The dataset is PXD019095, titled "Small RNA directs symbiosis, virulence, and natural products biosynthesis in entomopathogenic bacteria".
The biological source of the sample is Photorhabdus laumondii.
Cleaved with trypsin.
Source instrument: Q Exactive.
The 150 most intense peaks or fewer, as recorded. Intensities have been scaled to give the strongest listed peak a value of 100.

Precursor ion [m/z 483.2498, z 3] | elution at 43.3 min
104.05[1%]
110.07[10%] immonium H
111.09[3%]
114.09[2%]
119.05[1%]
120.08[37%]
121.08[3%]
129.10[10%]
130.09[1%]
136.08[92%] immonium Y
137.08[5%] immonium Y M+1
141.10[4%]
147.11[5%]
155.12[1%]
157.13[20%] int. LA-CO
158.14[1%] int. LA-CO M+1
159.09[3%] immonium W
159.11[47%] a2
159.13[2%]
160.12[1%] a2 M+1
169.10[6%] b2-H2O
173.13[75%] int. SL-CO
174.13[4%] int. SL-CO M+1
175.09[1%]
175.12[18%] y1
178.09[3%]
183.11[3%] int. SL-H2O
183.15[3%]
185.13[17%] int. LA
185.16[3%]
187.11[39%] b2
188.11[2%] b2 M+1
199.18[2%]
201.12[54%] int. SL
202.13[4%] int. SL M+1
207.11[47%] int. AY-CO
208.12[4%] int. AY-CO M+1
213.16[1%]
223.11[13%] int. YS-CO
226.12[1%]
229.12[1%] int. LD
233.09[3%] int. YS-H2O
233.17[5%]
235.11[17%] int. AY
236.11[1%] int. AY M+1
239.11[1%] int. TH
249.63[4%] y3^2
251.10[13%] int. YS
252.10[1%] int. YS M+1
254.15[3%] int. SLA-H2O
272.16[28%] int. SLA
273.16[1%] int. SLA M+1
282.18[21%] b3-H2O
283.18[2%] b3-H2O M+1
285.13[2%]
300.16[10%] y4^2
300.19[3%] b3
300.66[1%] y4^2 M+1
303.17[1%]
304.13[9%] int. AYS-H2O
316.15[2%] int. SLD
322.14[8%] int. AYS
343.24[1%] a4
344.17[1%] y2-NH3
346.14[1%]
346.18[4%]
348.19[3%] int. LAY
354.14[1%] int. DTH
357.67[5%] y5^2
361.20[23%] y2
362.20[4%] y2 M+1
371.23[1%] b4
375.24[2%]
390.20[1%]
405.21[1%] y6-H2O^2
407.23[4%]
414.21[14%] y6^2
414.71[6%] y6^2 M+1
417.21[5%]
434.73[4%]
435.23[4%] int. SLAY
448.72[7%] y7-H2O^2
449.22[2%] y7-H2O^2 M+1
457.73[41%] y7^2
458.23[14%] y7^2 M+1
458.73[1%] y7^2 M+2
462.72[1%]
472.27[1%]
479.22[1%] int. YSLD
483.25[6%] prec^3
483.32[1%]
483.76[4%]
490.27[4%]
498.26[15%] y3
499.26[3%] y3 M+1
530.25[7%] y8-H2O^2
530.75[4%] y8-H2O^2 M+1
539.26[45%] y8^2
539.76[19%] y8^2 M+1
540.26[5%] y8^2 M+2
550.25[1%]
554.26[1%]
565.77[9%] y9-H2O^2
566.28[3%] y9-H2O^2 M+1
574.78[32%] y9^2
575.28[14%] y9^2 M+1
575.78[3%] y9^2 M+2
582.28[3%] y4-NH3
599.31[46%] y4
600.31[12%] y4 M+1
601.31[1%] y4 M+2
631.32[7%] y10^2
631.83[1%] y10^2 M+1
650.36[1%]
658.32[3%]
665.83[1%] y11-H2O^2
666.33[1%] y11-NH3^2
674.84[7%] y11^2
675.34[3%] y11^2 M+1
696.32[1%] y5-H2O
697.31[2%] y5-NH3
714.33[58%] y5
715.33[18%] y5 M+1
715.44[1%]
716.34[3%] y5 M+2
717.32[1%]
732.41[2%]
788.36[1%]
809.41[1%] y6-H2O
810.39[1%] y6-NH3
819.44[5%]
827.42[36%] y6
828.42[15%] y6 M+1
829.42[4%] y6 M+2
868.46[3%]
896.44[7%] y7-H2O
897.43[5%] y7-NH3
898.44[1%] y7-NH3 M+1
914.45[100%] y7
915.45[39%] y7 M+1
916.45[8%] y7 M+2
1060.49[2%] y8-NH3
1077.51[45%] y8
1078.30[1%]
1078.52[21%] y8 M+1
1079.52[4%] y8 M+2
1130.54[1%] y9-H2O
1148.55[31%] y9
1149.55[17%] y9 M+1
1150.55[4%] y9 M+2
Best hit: VSLAYSLDTHWR
Conf.: 0.99
PTMs: none
Precursor mass error: +1.4 ppm
Organism: Photorhabdus laumondii
Precursor neutral mass: 1446.728 Da
Stretches of unproven order: none